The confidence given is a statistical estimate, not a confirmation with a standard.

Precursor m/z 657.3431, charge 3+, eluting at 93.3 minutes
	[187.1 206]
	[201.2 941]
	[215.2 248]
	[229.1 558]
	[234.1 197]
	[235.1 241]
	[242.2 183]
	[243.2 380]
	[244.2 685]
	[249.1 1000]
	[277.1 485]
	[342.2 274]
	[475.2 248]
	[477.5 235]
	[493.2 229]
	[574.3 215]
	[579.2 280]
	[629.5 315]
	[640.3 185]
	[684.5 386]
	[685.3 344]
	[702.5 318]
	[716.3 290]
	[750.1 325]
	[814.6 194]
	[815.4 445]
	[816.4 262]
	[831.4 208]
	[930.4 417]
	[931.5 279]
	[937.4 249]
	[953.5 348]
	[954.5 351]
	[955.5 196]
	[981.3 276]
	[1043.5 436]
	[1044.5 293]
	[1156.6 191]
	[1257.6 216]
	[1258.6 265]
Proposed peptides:
1. DLLELQ[Deamidated]TLIDVHFEQR: 0.85
Mods: deamidation on Q6; Intensity explained: 41%; Bonds covered: 10 of 15; Protein match: Troponin T, slow skeletal muscle (TNNT1, P13805); Protein positions: 74-89; Organism: Homo sapiens; Neutral mass: 1969.007 Da
Explained peaks: 201.2 (a2), 229.1 (b2), 342.2 (b3), 579.2 (y4), 629.5 (y10(2+)), 716.3 (y5), 750.1 (y12(2+)), 815.4 (y6), 816.4 (y6 isotope), 930.4 (y7), 931.5 (y7 isotope), 1043.5 (y8), 1044.5 (y8 isotope), 1156.6 (y9), 1257.6 (y10)

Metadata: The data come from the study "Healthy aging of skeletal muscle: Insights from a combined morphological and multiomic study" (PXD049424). Sampled organism(s): Homo sapiens. Cryosections lysed in SDS buffer with sonication, reduced (TCEP), alkylated (IAA), S-Trap trypsin digestion; nano-LC C18 120 min gradient, DIA acquisition on Orbitrap with iRT standards; MaxQuant library-based LFQ. Conditions of this sample: material: skeletal muscle biopsy; clinical group: healthy (no neuromuscular disorder); extract: whole tissue protein lysate, tryptic digest. The digest was prepared with trypsin. The spectra come from Orbitrap Fusion Lumos, and fragmentation was by HCD. MS2 resolution: low (0.5 m/z tolerance).